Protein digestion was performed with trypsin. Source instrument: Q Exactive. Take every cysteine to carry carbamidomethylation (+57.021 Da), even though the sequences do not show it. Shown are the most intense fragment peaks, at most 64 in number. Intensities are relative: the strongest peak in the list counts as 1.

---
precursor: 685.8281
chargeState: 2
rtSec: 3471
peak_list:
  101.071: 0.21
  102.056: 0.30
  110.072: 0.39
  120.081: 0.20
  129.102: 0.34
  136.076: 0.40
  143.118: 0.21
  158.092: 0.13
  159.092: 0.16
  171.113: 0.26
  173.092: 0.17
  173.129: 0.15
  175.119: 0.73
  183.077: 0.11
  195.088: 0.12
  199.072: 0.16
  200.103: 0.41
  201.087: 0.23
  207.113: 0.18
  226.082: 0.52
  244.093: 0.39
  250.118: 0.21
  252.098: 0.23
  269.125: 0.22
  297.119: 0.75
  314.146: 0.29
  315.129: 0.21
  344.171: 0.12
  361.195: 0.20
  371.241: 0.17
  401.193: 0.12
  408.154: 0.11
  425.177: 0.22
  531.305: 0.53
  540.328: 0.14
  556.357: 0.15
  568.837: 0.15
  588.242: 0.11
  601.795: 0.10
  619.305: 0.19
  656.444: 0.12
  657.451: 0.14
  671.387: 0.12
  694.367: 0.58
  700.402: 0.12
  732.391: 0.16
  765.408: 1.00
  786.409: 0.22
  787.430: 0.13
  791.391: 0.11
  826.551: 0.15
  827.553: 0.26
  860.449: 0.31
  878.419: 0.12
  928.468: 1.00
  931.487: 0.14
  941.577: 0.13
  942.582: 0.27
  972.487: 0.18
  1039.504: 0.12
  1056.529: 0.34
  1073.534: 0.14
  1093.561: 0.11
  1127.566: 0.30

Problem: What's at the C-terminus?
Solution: Arginine, symbol R.

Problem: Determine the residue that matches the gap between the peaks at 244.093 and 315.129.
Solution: The gap amounts to 71.036; the matching residue is alanine (A) at residue mass 71.037.

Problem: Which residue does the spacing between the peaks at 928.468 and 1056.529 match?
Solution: A residue mass of 128.059, that of glutamine (Q), matches the observed gap of 128.061.

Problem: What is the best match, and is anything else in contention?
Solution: ENAQYAYGLWR 99%

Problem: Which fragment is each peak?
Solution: 175.119 (y1 +R), 361.195 (y2 +W), 531.305 (y4 +GL), 694.367 (y5 +Y), 765.408 (y6 +A), 928.468 (y7 +Y), 1056.529 (y8 +Q), 1127.566 (y9 +A), 244.093 (b2 +EN), 315.129 (b3 +A), 158.092 (y1-NH3), 344.171 (y2-NH3), 1039.504 (y8-NH3), 226.082 (b2-H2O), 297.119 (b3-H2O), 425.177 (b4-H2O), 588.242 (b5-H2O), 102.056 (a1), 143.118 (internal GL-CO), 171.113 (internal GL), 200.103 (internal AQ), 314.146 (internal NAQ), 101.071 (imm(Q)), 136.076 (imm(Y)), 159.092 (imm(W))

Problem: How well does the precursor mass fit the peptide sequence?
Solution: Theoretical m/z = 685.8280, thus error = +0.1 ppm.

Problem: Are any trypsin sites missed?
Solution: Zero.